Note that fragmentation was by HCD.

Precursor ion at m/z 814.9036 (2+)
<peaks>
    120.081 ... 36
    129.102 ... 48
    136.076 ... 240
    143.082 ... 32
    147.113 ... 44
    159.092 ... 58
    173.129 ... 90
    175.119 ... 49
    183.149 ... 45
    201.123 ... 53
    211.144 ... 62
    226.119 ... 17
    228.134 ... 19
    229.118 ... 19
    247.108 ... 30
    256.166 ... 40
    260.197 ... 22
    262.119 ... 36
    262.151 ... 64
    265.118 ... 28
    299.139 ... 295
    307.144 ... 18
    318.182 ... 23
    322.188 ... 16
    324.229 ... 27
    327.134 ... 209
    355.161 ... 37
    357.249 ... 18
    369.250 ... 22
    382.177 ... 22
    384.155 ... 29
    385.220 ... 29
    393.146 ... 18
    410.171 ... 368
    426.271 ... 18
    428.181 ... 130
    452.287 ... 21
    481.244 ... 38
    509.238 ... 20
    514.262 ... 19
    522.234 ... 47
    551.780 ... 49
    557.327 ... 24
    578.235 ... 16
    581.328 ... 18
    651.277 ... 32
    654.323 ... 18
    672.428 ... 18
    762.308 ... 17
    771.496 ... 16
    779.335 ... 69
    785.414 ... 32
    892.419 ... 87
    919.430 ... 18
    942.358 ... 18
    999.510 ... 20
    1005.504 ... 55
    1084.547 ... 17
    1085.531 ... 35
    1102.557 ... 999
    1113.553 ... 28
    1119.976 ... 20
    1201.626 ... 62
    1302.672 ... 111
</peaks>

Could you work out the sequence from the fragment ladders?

Precursor record: m/z 814.9036 | charge 2+ | neutral mass 1627.793 Da.

The y series is read from the C-terminus and starts from water plus a proton (19.018):
y1 175.119: +156.101 = R
y2 262.151: +87.032 = S
y4 522.234: +260.083 = possibly E + M
y5 651.277: +129.043 = E
y6 779.335: +128.058 = Q
y7 892.419: +113.084 = L/I
y8 1005.504: +113.085 = L/I
y9 1102.557: +97.053 = P
y10 1201.626: +99.069 = V
y11 1302.672: +101.046 = T
Step from the final y ion to the whole peptide (MH+): 326.13 = perhaps Y + Y

In the b series, reading runs from the N-terminus and begins at a proton (1.007):
b2 327.134: +326.127 = perhaps Y + Y
b3 428.181: +101.047 = T

Reading, N- to C-terminus: {326.127}TVPLLQE{260.083}SR (unresolved stretches are given as masses). L is written for L/I.

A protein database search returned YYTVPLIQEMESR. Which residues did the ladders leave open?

The gap of 326.127 is YY, calculated 326.127.
The gap of 260.083 is ME, calculated 260.083.
Calculated mass 1627.792 Da; observed 1627.793 Da.

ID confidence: near certain, 99%
Ion assignments:
1102.557  y9
410.171  b3-H2O
299.139  a2
136.076  imm. Y
327.134  b2
428.181  b3
1302.672  y11
173.129  internal TV-CO
892.419  y7
779.335  y6
262.151  y2
211.144  internal PL
1201.626  y10
1005.504  y8
201.123  internal TV
551.780  y9^2+
175.119  y1
522.234  y4
183.149  internal PL-CO
1085.531  y9-NH3
651.277  y5
247.108  internal YT-H2O
265.118  internal YT
324.229  internal PLI
452.287  internal PLIQ
509.238  b4-H2O
581.328  internal PLIQE
762.308  y6-NH3
1084.547  y9-H2O